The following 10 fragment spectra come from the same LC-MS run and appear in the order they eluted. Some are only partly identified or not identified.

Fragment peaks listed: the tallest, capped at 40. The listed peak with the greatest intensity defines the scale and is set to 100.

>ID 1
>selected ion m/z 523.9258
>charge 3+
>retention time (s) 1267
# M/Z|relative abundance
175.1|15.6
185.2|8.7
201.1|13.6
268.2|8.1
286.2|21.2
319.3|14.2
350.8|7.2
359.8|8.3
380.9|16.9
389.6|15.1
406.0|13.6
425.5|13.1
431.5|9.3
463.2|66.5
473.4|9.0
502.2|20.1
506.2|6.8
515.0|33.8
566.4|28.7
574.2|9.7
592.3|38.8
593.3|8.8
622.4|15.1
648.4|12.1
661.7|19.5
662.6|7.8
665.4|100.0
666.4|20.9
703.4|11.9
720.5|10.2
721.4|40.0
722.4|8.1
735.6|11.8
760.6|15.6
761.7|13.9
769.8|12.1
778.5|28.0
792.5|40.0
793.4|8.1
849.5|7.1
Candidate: [Carbamyl]-HKAGEVIAEEGSSGR - 50% or HK[Carbamyl]AGEVIAEEGSSGR - 35%
Peaks accounted for, taking the likeliest candidate:
175.1	y1
319.3	y3
463.2	y5
592.3	y6
721.4	y7
792.5	y8
566.4	b5
665.4	b6
778.5	b7
849.5	b8
425.5	b8++
648.4	b6-NH3
380.9	b7-H2O++
593.3	y6 iso1
666.4	b6 iso1
722.4	y7 iso1
793.4	y8 iso1

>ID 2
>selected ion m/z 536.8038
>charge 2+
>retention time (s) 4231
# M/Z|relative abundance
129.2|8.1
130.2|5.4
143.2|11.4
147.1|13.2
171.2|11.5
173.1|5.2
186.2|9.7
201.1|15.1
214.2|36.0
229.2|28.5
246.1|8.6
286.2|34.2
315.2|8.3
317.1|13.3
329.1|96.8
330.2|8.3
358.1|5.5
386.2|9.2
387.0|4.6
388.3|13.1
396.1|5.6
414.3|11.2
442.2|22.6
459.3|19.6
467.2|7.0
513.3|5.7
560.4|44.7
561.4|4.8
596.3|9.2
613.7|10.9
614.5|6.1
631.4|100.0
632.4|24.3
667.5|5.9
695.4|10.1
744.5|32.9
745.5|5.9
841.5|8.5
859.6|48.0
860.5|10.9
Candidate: [Carbamyl]-GIDLATAAAVK - 90%
Peaks accounted for:
147.1	y1
246.1	y2
317.1	y3
388.3	y4
459.3	y5
560.4	y6
631.4	y7
744.5	y8
859.6	y9
214.2	b2
329.1	b3
442.2	b4
513.3	b5
229.2	y2-NH3
841.5	y9-H2O
596.3	b6-H2O
667.5	b7-H2O
186.2	a2
414.3	a4
561.4	y6 iso1
632.4	y7 iso1
745.5	y8 iso1
860.5	y9 iso1

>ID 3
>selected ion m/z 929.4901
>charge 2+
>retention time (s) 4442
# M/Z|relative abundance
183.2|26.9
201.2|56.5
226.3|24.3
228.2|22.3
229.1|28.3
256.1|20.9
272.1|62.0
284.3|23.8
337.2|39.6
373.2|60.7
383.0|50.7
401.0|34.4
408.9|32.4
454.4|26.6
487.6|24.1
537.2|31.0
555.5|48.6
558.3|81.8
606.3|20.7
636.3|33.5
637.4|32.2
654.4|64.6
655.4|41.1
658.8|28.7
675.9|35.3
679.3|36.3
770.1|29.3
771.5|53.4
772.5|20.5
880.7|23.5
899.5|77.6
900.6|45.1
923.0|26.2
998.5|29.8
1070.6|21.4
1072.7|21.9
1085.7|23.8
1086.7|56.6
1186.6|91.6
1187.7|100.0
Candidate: N[Deamidated]LATATVTSVQNVANTPR - 98%
Peaks accounted for:
373.2	y3
558.3	y5
771.5	y7
899.5	y8
998.5	y9
1085.7	y10
1186.6	y11
229.1	b2
401.0	b4
383.0	b4-H2O
454.4	b5-H2O
654.4	b7-H2O
1070.6	b11-NH3
201.2	a2
272.1	y2 or a3
772.5	y7 iso1
900.6	y8 iso1

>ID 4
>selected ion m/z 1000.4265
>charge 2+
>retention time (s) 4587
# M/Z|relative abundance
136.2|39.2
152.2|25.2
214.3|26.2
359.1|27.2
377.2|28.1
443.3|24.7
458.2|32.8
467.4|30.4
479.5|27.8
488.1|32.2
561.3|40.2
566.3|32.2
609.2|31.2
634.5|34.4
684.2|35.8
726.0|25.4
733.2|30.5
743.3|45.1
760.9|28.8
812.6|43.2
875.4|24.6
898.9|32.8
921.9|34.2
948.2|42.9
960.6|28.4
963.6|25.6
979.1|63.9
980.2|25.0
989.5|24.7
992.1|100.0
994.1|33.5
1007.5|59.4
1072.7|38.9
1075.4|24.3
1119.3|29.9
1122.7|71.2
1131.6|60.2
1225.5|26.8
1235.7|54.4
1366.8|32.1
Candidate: [Carbamyl]-DMSEQMLDSMDIEKER - 25%
Peaks accounted for:
561.3	y4
1007.5	y8
1122.7	y9
1235.7	y10
1366.8	y11
684.2	y11++
812.6	y13++
921.9	y15++
377.2	b3
634.5	b5
989.5	y8-H2O
359.1	b3-H2O
488.1	b4-H2O

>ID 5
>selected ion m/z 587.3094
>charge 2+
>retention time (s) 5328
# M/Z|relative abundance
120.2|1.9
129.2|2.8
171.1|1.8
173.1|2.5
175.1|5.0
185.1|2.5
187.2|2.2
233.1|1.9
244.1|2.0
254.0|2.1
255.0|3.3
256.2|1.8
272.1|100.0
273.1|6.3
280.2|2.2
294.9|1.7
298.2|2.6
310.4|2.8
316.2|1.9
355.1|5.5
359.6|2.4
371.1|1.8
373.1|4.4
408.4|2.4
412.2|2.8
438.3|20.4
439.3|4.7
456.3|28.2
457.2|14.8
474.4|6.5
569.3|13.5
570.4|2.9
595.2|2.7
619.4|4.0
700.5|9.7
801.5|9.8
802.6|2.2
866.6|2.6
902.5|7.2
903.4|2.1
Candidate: [Carbamyl]-DITTLLSDPR - 90%
Peaks accounted for:
175.1	y1
801.5	y7
373.1	b3
355.1	b3-H2O
272.1	y2 or b2
456.3	b4-H2O or y4-H2O
569.3	b5-H2O or y5-H2O
700.5	y6 or b6
802.6	y7 iso1

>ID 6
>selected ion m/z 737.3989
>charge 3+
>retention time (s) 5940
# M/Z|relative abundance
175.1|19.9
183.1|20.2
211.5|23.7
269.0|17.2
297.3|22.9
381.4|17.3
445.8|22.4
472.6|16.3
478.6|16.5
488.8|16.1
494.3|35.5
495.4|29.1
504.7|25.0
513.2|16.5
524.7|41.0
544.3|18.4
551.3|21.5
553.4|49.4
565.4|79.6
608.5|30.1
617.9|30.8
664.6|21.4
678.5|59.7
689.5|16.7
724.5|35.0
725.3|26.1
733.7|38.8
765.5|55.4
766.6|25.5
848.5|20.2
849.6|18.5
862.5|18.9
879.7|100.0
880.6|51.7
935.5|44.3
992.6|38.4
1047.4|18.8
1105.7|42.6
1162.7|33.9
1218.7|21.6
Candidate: PIETPEGPNIGLINSLATFAR - 99%
Peaks accounted for:
175.1	y1
494.3	y4
565.4	y5
678.5	y6
765.5	y7
879.7	y8
992.6	y9
1105.7	y10
1162.7	y11
724.5	b7
935.5	b9
524.7	b10++
1218.7	b12
862.5	y8-NH3
544.3	b11-H2O++ or y10-H2O++
553.4	y10++ or b11++
766.6	y7 iso1
880.6	y8 iso1

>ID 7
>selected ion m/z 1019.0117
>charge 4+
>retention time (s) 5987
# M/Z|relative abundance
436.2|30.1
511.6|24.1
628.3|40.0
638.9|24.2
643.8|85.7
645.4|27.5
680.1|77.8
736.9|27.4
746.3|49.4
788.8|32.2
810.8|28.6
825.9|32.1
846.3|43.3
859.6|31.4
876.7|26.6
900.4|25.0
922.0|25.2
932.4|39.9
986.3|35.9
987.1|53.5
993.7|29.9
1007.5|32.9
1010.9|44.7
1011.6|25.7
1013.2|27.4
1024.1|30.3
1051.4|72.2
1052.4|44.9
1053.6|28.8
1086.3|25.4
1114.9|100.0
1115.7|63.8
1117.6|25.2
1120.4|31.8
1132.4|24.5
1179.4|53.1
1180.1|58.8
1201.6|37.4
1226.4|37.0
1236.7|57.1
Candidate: AHLAMNGDLPVGVTILIEGAEEN[Deamidated]GSQGLPEWVEANRER - 30% or AHLAMNGDLPVGVTILIEGAEENGSQGLPEWVEAN[Deamidated]RER - 25%
Peaks accounted for, taking the likeliest candidate:
645.4	y5
922.0	y16++
1086.3	y19++
1114.9	y20++
1179.4	y21++
987.1	b20++

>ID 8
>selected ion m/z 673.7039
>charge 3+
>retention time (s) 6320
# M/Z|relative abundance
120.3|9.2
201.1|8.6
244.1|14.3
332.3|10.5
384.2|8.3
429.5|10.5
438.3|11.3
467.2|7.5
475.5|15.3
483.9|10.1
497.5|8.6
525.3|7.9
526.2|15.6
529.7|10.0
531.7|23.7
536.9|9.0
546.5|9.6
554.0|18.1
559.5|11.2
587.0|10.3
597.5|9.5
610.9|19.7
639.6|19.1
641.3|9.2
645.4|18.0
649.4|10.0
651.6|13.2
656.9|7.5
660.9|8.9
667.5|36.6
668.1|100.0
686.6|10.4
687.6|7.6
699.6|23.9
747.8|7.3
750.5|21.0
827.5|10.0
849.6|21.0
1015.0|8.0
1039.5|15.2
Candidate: [Carbamyl]-SLVDKIPC[Carbamidomethyl]TIVTGFLGAGK - 35%
Peaks accounted for:
332.3	y4
649.4	y7
750.5	y8
849.6	y9
660.9	y13++
244.1	b2
699.6	b6
529.7	b9++
1039.5	b9-H2O
668.1	prec-H2O+++
120.3	immonium F

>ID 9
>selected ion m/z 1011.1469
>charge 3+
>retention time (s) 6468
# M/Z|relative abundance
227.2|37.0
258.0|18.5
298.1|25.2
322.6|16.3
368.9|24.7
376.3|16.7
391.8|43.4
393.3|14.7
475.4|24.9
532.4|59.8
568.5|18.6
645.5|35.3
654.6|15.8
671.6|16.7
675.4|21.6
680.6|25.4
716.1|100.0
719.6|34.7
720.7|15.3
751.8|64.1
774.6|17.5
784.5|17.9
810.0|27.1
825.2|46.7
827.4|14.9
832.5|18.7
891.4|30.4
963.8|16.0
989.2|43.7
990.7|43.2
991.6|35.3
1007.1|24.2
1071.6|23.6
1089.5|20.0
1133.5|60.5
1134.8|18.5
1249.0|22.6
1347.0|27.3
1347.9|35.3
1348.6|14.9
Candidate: unknown

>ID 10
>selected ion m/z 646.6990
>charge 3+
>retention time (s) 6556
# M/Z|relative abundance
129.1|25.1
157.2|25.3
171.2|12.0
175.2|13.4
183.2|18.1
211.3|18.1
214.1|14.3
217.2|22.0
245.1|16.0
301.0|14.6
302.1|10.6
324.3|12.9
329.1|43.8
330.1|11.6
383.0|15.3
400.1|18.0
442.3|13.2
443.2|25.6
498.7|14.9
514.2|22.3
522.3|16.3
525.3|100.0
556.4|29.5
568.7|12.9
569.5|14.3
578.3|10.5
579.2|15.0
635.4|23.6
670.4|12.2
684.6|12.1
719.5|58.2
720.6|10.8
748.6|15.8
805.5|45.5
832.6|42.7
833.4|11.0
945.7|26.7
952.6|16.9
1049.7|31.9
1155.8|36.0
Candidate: [Carbamyl]-AVNDAVGIPIIIYNIPGR - 75%
Peaks accounted for:
175.2	y1
329.1	y3
442.3	y4
556.4	y5
719.5	y6
832.6	y7
945.7	y8
1155.8	y10
578.3	y10++
635.4	y11++
748.6	y14++
214.1	b2
443.2	b4
514.2	b5
670.4	b7
805.5	b15++
157.2	y1-H2O
720.6	y6 iso1
833.4	y7 iso1

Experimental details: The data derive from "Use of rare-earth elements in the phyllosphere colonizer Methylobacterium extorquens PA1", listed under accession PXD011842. In terms of species, the sample is from Methylorubrum extorquens PA1. Sample details: strain: PA1; material: bacterial cells. Digestion of the proteins employed trypsin. Setup: Orbitrap Fusion, HCD. Fragment tolerance: 0.5 m/z.